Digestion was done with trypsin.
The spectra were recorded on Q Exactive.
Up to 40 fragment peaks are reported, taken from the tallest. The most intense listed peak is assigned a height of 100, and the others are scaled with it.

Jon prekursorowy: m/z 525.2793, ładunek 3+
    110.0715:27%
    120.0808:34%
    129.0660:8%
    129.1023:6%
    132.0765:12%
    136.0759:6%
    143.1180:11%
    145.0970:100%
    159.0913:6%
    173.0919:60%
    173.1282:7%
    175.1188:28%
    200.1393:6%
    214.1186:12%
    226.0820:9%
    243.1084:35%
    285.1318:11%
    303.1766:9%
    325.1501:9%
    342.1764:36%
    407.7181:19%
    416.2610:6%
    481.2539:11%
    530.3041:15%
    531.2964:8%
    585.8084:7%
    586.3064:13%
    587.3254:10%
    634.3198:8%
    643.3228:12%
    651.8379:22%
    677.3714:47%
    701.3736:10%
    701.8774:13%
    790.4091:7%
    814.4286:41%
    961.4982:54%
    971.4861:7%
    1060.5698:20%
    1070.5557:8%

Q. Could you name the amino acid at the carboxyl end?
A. Arginine, i.e. R.

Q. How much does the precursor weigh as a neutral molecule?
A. With 1.00728 as the proton mass, (m/z − 1.00728) × 3 = 1572.816 Da.

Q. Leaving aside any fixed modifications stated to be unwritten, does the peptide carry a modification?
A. No.

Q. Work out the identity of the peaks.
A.
m/z 175.1188: y1
m/z 303.1766: y2
m/z 416.2610: y3
m/z 530.3041: y4
m/z 677.3714: y5
m/z 814.4286: y6
m/z 407.7181: y6++
m/z 961.4982: y7
m/z 481.2539: y7++
m/z 1060.5698: y8
m/z 651.8379: y10++
m/z 701.3736: y11++
m/z 173.0919: b2
m/z 586.3064: y9-NH3++
m/z 643.3228: y10-NH3++
m/z 145.0970: a2
m/z 214.1186: int(VN)
m/z 243.1084: int(NQ)
m/z 285.1318: int(FH)
m/z 342.1764: int(VNQ)
m/z 110.0715: imm. H
m/z 120.0808: imm. F
m/z 701.8774: y11++ isotope

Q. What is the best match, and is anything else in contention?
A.
1. TAVNQVFHFNIQR [99%]

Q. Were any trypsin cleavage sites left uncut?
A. No, none.

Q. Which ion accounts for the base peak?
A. m/z 145.0970: a2, the first 2 residues (TA), charge 1+, minus CO.

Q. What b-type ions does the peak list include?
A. b2.